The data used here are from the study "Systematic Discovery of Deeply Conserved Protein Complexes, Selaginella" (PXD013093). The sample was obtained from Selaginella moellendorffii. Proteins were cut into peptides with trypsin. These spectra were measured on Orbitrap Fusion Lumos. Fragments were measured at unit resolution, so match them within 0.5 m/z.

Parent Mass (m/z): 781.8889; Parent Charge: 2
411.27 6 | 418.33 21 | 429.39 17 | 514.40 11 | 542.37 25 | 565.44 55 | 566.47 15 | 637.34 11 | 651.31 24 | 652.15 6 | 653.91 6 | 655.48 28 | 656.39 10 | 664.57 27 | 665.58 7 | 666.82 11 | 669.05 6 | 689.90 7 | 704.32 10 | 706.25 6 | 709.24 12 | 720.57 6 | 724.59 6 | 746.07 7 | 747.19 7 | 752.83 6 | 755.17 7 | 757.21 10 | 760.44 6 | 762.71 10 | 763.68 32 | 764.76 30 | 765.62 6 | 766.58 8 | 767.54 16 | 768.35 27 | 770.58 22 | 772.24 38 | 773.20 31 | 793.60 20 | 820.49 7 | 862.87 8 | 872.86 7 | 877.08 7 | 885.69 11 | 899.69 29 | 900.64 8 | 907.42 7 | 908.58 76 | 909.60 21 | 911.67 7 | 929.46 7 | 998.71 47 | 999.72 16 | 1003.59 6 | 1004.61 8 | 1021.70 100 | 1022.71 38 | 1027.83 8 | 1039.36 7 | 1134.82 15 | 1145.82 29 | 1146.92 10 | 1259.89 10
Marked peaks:
418.33 y3 +NER
565.44 y4 +F
664.57 y5 +V
793.60 y6 +E
908.58 y7 +D
1021.70 y8 +I
1134.82 y9 +I
429.39 b4
542.37 b5 +I
655.48 b6 +I
770.58 b7 +D
899.69 b8 +E
998.71 b9 +V
1145.82 b10 +F
1259.89 b11 +N
1003.59 y8-H2O
1004.61 y8-NH3
411.27 b4-H2O
514.40 a5
566.47 y4 isotope
656.39 b6 isotope
665.58 y5 isotope
900.64 b8 isotope
909.60 y7 isotope
999.72 b9 isotope
1022.71 y8 isotope
1146.92 b10 isotope
What it could be:
#1 ALDEIIDEVFNER (confidence 99%)
Mods: none
Calculated monoisotopic mass: 1561.7624 Da
Matched intensity: 62%
Bond coverage: 8 of 12
Order not fixed by the main ion series: A1-E4, E12-R13